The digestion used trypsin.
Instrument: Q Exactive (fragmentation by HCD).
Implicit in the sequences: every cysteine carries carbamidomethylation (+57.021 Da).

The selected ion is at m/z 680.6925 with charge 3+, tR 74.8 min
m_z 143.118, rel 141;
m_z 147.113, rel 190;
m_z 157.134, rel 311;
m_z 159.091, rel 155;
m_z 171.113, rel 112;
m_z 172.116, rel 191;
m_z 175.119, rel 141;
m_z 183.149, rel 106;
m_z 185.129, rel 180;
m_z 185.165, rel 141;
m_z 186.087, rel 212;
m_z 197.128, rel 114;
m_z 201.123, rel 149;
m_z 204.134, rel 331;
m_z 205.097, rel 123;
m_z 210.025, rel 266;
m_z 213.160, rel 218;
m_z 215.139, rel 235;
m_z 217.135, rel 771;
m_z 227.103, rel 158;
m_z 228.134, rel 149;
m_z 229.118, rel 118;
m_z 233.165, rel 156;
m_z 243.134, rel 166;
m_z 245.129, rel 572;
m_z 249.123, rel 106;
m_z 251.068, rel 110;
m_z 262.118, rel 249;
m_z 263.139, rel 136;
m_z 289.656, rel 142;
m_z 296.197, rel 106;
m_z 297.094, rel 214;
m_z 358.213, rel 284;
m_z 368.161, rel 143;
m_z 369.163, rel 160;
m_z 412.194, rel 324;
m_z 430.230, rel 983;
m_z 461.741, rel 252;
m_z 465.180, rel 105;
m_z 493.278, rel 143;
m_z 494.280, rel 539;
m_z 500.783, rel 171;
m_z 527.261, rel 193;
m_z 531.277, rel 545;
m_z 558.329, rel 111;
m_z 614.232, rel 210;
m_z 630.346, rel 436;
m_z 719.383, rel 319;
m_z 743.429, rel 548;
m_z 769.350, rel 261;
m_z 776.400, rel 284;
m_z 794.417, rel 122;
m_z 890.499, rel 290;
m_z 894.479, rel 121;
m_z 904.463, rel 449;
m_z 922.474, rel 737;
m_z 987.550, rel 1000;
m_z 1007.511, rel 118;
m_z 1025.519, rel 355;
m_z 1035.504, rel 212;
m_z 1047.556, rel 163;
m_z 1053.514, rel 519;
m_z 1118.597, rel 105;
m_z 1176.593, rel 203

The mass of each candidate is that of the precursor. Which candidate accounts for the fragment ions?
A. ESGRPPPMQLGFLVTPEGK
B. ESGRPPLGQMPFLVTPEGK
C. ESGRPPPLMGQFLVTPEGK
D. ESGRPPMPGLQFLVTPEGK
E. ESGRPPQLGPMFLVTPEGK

Select B (ESGRPPLGQMPFLVTPEGK).

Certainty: almost certain, 99%
Fragment annotation:
* 987.550 = y9
* 430.230 = y4
* 217.135 = internal PF-CO
* 922.474 = b9
* 245.129 = internal PF
* 743.429 = y7
* 531.277 = y5
* 494.280 = y9++
* 1053.514 = b10
* 904.463 = b9-H2O
* 630.346 = y6
* 1025.519 = a10
* 204.134 = y2
* 412.194 = b4-H2O
* 719.383 = b7-H2O
* 890.499 = y8
* 358.213 = internal PFL
* 776.400 = b8-H2O
* 461.741 = b9++
* 213.160 = internal LV
* 1035.504 = b10-H2O
* 186.087 = internal GQ
* 527.261 = b5
* 147.113 = y1
* 227.103 = internal PE
* 201.123 = internal VT
* 493.278 = internal PPLGQ
* 185.165 = internal LV-CO
* 143.118 = internal LG-CO
* 794.417 = b8
* 894.479 = a9
* 171.113 = internal LG
* 558.329 = internal PFLVT
* 1118.597 = y10